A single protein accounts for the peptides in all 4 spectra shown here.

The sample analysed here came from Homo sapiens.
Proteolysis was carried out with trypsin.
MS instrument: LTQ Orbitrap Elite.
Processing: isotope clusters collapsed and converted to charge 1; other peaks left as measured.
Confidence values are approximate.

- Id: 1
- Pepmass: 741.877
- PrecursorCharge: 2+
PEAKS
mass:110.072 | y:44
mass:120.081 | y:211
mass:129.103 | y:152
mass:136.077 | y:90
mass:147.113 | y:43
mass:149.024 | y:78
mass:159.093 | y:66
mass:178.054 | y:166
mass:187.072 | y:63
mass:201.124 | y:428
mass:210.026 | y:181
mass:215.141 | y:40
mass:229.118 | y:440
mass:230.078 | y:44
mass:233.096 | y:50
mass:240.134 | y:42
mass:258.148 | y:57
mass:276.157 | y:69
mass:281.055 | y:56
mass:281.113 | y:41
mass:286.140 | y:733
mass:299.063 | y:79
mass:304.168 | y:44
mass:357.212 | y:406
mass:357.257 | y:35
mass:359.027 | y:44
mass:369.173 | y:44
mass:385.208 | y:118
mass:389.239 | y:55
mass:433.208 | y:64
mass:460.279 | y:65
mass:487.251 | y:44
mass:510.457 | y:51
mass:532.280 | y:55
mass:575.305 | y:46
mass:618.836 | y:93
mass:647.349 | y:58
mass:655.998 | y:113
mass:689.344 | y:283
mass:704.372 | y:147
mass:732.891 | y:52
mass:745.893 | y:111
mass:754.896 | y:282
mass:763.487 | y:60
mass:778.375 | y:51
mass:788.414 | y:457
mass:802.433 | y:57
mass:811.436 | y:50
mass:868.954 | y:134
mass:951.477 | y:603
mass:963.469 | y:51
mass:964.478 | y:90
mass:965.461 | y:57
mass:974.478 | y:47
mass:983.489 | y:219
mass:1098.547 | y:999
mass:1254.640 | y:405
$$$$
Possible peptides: {"VEGVFYVNDALEK": "99%"}
Assignments:
  120.081 F immonium
  129.103 y1-H2O
  136.077 Y immonium
  147.113 y1
  187.072 internal EG
  201.124 a2
  229.118 b2
  230.078 internal ND
  258.148 a3
  276.157 y2
  286.140 b3
  304.168 internal GVF
  357.212 a4
  385.208 b4
  389.239 y3
  433.208 internal EGVF
  460.279 y4
  532.280 b5
  575.305 y5
  689.344 y6
  788.414 y7
  951.477 y8
  1098.547 y9
  1254.640 y11

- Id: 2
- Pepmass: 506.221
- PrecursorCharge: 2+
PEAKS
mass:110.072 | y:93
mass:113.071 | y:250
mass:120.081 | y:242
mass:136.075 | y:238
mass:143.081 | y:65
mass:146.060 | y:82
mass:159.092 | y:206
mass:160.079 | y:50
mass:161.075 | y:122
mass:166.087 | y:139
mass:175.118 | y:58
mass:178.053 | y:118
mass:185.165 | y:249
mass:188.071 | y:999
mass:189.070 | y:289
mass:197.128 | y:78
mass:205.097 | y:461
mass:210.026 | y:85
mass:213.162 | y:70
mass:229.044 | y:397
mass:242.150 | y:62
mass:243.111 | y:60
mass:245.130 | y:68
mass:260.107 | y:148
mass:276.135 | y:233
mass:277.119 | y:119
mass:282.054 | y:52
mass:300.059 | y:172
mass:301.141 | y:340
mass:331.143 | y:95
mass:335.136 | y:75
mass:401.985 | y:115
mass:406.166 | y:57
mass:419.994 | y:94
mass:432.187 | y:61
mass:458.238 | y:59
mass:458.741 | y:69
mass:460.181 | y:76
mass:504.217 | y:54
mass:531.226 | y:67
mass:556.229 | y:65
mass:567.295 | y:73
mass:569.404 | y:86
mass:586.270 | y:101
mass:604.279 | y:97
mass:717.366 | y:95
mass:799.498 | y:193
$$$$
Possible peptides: {"GMAAAGNYAW": "99%"}
Assignments:
  136.075 Y immonium
  159.092 W immonium
  161.075 a2
  189.070 b2
  205.097 y1
  243.111 internal AGN
  260.107 b3
  276.135 y2
  331.143 b4
  335.136 internal GNY

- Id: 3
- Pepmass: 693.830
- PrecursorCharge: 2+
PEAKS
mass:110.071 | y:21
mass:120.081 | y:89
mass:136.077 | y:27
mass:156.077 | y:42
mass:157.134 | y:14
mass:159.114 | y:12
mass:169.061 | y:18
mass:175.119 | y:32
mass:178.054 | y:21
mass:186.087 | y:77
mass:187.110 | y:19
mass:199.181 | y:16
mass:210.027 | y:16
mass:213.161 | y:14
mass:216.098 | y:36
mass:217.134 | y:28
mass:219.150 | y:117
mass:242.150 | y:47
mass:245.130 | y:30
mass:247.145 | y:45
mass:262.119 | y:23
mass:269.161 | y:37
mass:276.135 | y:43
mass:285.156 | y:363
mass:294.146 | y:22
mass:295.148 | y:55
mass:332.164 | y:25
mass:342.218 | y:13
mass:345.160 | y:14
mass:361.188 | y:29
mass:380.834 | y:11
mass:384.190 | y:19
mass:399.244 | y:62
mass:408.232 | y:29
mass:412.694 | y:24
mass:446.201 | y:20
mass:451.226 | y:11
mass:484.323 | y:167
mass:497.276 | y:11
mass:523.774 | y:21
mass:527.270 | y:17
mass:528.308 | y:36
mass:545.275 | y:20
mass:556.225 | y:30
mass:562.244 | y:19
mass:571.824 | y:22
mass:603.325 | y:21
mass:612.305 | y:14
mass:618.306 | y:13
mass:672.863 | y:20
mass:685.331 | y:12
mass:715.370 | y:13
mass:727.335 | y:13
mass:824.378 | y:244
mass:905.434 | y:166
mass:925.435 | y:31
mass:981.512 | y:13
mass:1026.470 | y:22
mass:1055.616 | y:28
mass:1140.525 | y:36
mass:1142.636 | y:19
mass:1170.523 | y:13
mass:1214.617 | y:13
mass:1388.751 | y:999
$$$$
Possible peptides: {"VFNTTPDDLDLH": "99%"}
Assignments:
  110.071 H immonium
  120.081 F immonium
  156.077 y1
  219.150 a2
  247.145 b2
  269.161 y2
  361.188 b3
  384.190 y3
  412.694 y7++
  497.276 y4
  545.275 b5-H2O
  556.225 internal PDDLD
  562.244 y10-NH3++
  612.305 y5
  685.331 prec-NH3++
  727.335 y6
  824.378 y7
  925.435 y8
  1026.470 y9
  1140.525 y10

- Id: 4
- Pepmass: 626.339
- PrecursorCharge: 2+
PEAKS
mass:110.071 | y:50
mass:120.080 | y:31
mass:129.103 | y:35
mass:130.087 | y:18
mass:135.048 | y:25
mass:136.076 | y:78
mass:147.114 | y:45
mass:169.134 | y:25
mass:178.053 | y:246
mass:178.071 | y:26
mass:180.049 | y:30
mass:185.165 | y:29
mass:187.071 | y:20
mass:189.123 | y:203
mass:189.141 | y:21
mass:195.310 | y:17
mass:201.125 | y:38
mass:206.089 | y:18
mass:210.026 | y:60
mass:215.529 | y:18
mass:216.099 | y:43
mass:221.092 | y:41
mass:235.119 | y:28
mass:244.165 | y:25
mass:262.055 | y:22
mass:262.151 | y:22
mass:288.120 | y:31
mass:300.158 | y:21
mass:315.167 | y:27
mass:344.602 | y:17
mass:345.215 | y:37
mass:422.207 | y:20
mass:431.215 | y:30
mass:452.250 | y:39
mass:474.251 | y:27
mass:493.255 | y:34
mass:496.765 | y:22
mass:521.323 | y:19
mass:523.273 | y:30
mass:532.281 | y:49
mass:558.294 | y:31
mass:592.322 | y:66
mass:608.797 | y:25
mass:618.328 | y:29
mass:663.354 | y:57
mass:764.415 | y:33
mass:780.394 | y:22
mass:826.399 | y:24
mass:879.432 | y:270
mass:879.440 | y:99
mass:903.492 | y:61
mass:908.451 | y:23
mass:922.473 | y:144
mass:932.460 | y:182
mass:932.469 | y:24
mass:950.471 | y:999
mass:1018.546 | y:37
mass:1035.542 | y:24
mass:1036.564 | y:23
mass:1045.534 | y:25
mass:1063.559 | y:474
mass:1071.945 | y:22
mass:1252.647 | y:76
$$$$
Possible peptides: {"GLGHQVATDALVA": "99%"}
Assignments:
  110.071 H immonium
  187.071 internal DA
  189.123 y2
  288.120 internal ATD
  300.158 internal DAL
  431.215 b9-H2O++
  493.255 b5
  523.273 b11-H2O++
  532.281 b11++
  592.322 b6
  663.354 b7
  764.415 b8
  879.432 b9
  922.473 a10
  932.460 b10-H2O
  950.471 b10
  1045.534 b11-H2O
  1063.559 b11

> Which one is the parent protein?
RNA-splicing ligase RtcB homolog (RTCB, Q9Y3I0).

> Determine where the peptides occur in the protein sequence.
VEGVFYVNDALEK (32-44), GLGHQVATDALVA (264-276), GMAAAGNYAW (309-318), VFNTTPDDLDLH (335-346).

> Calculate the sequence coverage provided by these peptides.
Coverage: 48 of 505 residues, 10%.